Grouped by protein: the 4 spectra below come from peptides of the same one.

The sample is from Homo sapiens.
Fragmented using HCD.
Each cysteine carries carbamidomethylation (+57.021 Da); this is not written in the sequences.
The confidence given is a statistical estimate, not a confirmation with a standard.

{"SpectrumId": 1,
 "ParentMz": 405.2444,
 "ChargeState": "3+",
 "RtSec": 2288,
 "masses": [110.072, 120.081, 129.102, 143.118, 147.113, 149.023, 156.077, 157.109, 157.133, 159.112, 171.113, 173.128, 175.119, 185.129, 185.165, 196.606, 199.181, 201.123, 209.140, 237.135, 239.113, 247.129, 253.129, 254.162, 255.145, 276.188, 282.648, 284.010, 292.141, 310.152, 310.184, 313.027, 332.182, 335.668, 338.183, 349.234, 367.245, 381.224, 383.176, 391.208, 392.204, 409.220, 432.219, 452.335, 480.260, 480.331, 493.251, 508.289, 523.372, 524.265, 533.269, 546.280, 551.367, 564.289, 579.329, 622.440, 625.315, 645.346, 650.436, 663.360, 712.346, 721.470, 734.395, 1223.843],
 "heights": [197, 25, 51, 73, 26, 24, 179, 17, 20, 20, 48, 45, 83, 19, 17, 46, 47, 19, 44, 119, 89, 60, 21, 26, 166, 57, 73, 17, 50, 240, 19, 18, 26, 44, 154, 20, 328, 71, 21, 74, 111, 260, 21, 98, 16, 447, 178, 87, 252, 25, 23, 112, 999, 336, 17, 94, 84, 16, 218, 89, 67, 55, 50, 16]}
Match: RPLLAVATHVH
Probability: 99%
Peak assignments: y(1) 156.08, y(2) 255.15, y(3) 392.20, y(3)^2 196.61, y(4) 493.25, y(4)^2 247.13, y(5) 564.29, y(5)^2 282.65, y(6) 663.36, y(6)^2 332.18, y(7) 734.40, b(2) 254.16, b(3) 367.25, b(4) 480.33, b(5) 551.37, b(5)^2 276.19, b(6) 650.44, b(7) 721.47, y(5)-H2O 546.28, y(6)-H2O 645.35, b(2)-NH3 237.14, b(3)-H2O 349.23, b(3)-H2O^2 175.12, a(4) 452.34, a(5) 523.37, a(6) 622.44, int. AV-CO 143.12, int. LA-CO 157.13, int. AV 171.11, int. LA 185.13, int. TH 239.11, int. ATH-H2O 292.14, int. ATH 310.15, int. THV 338.18, int. VATH 409.22, immonium H 110.07

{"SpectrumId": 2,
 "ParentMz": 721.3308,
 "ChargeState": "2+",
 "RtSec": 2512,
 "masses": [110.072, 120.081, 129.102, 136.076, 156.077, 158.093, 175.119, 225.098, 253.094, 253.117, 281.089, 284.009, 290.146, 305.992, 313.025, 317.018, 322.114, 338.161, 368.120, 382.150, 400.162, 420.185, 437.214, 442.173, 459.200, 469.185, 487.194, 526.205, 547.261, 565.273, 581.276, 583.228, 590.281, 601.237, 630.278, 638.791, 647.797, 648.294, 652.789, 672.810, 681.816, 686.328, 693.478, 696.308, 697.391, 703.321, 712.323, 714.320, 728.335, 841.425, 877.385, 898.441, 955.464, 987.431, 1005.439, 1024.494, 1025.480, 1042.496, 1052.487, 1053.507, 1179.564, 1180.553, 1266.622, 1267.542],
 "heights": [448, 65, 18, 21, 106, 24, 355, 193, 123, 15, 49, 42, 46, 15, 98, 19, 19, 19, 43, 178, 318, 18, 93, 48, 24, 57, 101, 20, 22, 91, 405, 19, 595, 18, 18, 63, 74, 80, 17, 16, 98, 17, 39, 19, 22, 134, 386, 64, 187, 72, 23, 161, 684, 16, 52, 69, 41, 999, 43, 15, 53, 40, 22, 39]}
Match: FDHSGGLYQFDR
Probability: 99%
Peak assignments: y(1) 175.12, y(2) 290.15, y(3) 437.21, y(4) 565.27, y(5) 728.34, y(6) 841.43, y(7) 898.44, y(8) 955.46, y(9) 1042.50, y(10) 1179.56, y(10)^2 590.28, y(11)^2 647.80, b(3) 400.16, b(4) 487.19, b(6) 601.24, b(7) 714.32, b(8) 877.39, b(9) 1005.44, b(11) 1267.54, y(1)-NH3 158.09, y(3)-NH3 420.19, y(4)-H2O 547.26, y(9)-H2O 1024.49, y(10)-H2O^2 581.28, y(11)-H2O^2 638.79, b(3)-H2O 382.15, b(4)-H2O 469.19, b(5)-H2O 526.21, b(6)-H2O 583.23, b(7)-H2O 696.31, b(9)-H2O 987.43, a(4) 459.20, a(7) 686.33, prec-H2O^2 712.32, int. HS 225.10, int. DH 253.09, immonium H 110.07, immonium F 120.08, immonium Y 136.08, y(11)^2 13C 648.29

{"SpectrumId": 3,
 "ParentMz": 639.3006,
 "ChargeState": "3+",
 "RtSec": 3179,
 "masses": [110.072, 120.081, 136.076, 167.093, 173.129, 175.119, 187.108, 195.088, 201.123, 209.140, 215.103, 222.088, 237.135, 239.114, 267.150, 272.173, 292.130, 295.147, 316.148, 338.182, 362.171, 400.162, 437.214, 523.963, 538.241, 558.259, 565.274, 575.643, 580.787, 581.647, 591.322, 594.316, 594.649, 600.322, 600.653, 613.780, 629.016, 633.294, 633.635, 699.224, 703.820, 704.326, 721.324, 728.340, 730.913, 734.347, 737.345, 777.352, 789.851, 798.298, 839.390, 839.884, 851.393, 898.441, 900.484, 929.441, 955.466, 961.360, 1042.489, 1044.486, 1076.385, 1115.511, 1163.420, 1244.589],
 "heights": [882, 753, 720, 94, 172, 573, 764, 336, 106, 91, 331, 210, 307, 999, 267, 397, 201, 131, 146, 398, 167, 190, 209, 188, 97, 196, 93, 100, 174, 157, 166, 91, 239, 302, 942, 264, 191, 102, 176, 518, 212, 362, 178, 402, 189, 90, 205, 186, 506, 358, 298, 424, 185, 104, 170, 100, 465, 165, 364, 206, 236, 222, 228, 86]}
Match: THVHFDHSGGLYQFDR
Probability: 99%
Peak assignments: y(1) 175.12, y(3) 437.21, y(4) 565.27, y(5) 728.34, y(7) 898.44, y(8) 955.47, y(9) 1042.49, y(12)^2 721.32, y(13)^2 789.85, y(14)^2 839.39, b(2) 239.11, b(3) 338.18, b(6) 737.35, b(10)^2 538.24, prec-H2O^3 633.29, prec-NH3^3 633.64, int. HV-CO 209.14, int. HV 237.14, int. YQ 292.13, int. HFD 400.16, immonium H 110.07, immonium F 120.08, immonium Y 136.08, y(14)^2 13C 839.88

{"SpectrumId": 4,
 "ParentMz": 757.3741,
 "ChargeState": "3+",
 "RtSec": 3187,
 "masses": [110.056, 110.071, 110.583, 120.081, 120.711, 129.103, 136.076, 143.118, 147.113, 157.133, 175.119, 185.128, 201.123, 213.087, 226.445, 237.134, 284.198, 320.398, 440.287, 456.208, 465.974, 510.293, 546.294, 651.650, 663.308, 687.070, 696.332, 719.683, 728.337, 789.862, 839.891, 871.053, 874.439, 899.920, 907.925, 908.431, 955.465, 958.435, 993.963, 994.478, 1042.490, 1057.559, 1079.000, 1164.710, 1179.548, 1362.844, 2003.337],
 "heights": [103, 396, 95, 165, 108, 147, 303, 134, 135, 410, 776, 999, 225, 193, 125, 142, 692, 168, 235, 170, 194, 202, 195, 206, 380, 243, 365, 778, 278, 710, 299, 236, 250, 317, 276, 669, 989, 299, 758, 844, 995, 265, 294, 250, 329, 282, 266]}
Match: LAVATHVHFDHSGGLYQFDR
Probability: 99%
Peak assignments: y(1) 175.12, y(5) 728.34, y(8) 955.47, y(9) 1042.49, y(10) 1179.55, y(13)^2 789.86, y(15)^2 907.93, y(16)^2 958.44, y(17)^2 993.96, y(19)^3 719.68, b(2) 185.13, b(3) 284.20, b(10)^2 546.29, a(2) 157.13, int. HV 237.13, immonium H 110.07, immonium F 120.08, immonium Y 136.08

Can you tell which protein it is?
Acyl-coenzyme A thioesterase MBLAC2 (MBLAC2, Q68D91).

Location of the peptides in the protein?
RPLLAVATHVH (75-85), LAVATHVHFDHSGGLYQFDR (78-97), THVHFDHSGGLYQFDR (82-97), FDHSGGLYQFDR (86-97).

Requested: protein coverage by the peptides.
Together they cover 23 out of 279 residues (8%).